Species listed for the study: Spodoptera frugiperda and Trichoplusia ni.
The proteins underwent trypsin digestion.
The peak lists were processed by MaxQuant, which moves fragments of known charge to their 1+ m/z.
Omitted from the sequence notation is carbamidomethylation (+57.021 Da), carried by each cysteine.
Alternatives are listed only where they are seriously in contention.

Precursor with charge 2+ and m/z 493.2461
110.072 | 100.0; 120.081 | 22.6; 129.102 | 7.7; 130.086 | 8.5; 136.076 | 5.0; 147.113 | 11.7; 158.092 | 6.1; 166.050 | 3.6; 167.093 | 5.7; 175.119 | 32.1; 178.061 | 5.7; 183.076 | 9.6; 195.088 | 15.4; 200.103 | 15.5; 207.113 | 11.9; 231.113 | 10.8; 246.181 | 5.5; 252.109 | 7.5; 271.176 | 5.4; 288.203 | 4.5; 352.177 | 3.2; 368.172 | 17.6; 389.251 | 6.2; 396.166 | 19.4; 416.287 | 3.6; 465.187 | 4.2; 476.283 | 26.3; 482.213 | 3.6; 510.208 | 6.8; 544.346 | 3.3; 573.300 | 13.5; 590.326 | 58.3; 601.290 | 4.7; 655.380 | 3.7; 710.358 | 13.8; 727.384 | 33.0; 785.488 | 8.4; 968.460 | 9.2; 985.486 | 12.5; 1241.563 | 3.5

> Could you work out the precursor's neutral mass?
By the relation M = (m/z − 1.00728) × 2, M is 984.478 Da.

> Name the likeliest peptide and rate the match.
* (-17.03)-QFHNSTIR (prob. 0.99)

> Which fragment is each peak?
175.119 (y1); 288.203 (y2); 389.251 (y3); 476.283 (y4); 590.326 (y5); 727.384 (y6); 396.166 (b3); 510.208 (b4); 158.092 (y1-NH3); 271.176 (y2-NH3); 573.300 (y5-NH3); 710.358 (y6-NH3); 231.113 (a2); 368.172 (a3); 482.213 (a4); 985.486 (prec); 252.109 (internal HN); 110.072 (H immonium); 120.081 (F immonium)

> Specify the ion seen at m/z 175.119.
The ion at m/z 175.119 is y1, corresponding to the last residue (R), charge 1+.

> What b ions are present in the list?
b3 and b4.

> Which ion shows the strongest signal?
What appears at m/z 110.072 is H immonium, namely the immonium ion of histidine.